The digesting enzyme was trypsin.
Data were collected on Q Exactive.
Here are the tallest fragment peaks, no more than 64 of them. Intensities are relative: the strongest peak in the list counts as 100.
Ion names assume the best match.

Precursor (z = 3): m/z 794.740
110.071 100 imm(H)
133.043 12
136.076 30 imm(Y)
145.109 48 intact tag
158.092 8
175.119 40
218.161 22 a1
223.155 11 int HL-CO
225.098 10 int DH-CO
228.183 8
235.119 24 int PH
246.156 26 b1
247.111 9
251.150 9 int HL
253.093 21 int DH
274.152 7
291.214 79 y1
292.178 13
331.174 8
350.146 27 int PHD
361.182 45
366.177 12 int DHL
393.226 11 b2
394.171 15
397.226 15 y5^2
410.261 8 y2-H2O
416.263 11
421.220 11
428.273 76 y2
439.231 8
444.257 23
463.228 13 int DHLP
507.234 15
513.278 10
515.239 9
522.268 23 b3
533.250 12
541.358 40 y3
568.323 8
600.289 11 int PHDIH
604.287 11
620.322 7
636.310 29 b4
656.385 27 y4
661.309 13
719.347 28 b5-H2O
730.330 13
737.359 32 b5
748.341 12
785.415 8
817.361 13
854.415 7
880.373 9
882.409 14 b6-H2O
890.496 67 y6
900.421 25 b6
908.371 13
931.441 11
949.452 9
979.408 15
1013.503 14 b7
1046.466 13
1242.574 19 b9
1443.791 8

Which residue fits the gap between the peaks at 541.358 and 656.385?
The difference is 115.027, which corresponds to aspartate (D), residue mass 115.027.

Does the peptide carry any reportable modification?
Yes. The peptide carries the following: an iTRAQ 4-plex tag on the N-terminus and an iTRAQ 4-plex tag on K17.

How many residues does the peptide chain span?
17 residues long.

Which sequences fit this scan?
1) (itraq4)-TFENTYLNDHLPHDIHK(itraq4), 0.99

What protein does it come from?
Izumo sperm-egg fusion protein 1 (Izumo1, Q9D9J7), residues 35 to 51.